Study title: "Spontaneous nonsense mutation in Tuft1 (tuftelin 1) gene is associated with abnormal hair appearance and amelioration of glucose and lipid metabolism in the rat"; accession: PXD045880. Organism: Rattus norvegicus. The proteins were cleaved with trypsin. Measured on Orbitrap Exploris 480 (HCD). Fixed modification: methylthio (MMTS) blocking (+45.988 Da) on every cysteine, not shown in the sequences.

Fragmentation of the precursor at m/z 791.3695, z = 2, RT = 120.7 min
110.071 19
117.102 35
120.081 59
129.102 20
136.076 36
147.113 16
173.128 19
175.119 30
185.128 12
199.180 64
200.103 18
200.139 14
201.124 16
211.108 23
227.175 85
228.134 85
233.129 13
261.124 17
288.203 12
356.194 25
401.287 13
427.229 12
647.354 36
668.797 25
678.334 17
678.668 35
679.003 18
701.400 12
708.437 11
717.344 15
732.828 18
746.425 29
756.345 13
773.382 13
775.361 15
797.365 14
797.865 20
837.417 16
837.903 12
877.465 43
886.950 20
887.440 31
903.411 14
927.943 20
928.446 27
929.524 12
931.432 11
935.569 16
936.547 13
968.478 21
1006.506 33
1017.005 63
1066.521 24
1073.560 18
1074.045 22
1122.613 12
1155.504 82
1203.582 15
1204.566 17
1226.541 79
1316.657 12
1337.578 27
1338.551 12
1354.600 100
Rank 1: VQQACEMVMDILR - confident
Molecular formula: C64H112N18O20S4 | Monoisotopic mass: 1580.7183 Da | Precursor error: +3.9 ppm | Bonds covered: 10 of 12 | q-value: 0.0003 | Species: Rattus norvegicus | Precursor neutral mass: 1580.724 Da | Stretches of unproven order: V1-Q2, M9-D10
Fragment annotation: 1354.600 -> y11 | 227.175 -> internal-IL | 228.134 -> b2 | 1155.504 -> y9 | 1226.541 -> y10 | 199.180 -> internal-IL-CO | 877.465 -> y7 | 647.354 -> y5 | 1006.506 -> y8 | 175.119 -> y1 | 746.425 -> y6 | 1337.578 -> y11-NH3 | 356.194 -> b3 | 668.797 -> y11-H2O^2 | 211.108 -> b2-NH3 | 732.828 -> y12-H2O^2 | 200.103 -> internal-QA | 200.139 -> a2 | 401.287 -> y3 | 288.203 -> y2 | 427.229 -> b4